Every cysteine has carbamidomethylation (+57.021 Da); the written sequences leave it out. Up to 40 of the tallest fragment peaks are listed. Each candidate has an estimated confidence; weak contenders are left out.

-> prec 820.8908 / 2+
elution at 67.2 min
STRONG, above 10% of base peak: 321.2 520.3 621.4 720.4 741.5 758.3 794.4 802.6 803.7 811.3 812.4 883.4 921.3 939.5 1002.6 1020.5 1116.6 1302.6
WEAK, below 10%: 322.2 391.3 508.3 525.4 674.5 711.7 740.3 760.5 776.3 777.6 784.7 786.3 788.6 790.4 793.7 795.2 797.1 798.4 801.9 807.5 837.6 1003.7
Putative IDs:
#1 SNHWNLYVTETDR[Label:13C(6)] 0.90
Modifications: a heavy SILAC label on R13
Calculated monoisotopic mass: 1639.7686 Da
Error: -1.0 ppm
Share of listed intensity explained: 36%
Bond coverage: 5 of 12
Protein match: S-adenosylmethionine decarboxylase proenzyme (SPE2, P21182)
Position in protein: 184-196
Precursor neutral mass: 1639.767 Da
Order taken from the database: L6-R13
Peaks accounted for: 1002.6 [y8], 1116.6 [y9], 1302.6 [y10], 720.4 [y11++], 777.6 [y12++], 525.4 [b4], 321.2 [b3-H2O], 621.4 [b5-H2O], 1003.7 [y8 M+1]

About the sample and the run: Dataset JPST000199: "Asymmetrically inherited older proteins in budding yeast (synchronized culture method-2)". The sample was taken from Saccharomyces cerevisiae. The sample: run type: fraction series; material: daughter cells; time: one synchronized cell cycle from virgin G1 cells; fraction: 9. The proteins had been digested by trypsin. The spectra were recorded on LTQ Orbitrap. Expect fragment mass errors of up to 0.5 m/z.